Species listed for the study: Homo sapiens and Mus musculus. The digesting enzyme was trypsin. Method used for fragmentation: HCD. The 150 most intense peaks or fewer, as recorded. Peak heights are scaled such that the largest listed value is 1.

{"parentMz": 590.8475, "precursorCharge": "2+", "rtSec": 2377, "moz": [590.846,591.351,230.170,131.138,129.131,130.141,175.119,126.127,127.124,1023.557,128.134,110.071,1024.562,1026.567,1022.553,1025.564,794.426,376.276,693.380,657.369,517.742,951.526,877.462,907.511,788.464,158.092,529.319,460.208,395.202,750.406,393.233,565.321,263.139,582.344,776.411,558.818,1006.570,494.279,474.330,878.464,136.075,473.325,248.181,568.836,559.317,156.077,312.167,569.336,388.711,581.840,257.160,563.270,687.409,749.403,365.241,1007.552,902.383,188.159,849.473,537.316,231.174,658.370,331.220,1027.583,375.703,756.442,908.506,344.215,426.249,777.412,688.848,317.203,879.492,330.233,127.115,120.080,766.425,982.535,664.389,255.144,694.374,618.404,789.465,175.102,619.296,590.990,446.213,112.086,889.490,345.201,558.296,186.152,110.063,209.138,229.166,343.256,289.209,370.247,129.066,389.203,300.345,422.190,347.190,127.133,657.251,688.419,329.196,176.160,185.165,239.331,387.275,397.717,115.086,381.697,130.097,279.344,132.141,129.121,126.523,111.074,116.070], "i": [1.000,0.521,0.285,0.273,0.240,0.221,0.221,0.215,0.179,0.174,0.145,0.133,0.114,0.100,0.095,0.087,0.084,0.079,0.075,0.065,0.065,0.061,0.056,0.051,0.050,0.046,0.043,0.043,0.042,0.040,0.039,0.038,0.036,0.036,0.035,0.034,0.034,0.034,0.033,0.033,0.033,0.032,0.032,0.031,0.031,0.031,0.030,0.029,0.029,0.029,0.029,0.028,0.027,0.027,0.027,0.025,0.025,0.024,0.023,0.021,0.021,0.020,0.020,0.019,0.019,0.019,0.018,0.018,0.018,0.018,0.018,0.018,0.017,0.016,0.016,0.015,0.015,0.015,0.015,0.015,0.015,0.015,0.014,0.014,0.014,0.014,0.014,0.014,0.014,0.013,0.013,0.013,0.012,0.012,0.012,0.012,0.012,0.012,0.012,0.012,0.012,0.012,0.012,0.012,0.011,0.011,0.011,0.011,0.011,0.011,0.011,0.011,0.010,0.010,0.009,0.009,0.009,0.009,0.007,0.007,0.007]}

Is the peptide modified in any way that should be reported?
Yes, the peptide has a TMT 6/10/11-plex tag on the N-terminus.

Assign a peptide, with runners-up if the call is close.
[TMT6plex]-YTAQTLVR (confidence 0.99)

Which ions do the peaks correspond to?
590.846 parent++
591.351 parent++ M+1
230.170 tag ion
131.138 reporter
129.131 reporter
130.141 reporter
175.119 y1+
126.127 reporter
127.124 reporter
128.134 reporter
794.426 b5+
693.380 b4+
907.511 b6+
788.464 y7+
158.092 y1-NH3+
393.233 b1+
565.321 b3+
582.344 parent-NH3++
776.411 b5-H2O+
1006.570 b7+
494.279 b2+
136.075 immonium Y
581.840 parent-H2O++
257.160 y2-NH3+
687.409 y6+
365.241 a1+
537.316 a3+
231.174 tag ion M+1
344.215 y6++
777.412 b5-H2O+ M+1
766.425 a5+
789.465 y7+ M+1
112.086 immonium R-NH3
889.490 b6-H2O+
370.247 y3-NH3+
127.133 reporter
387.275 y3+
132.141 reporter M+1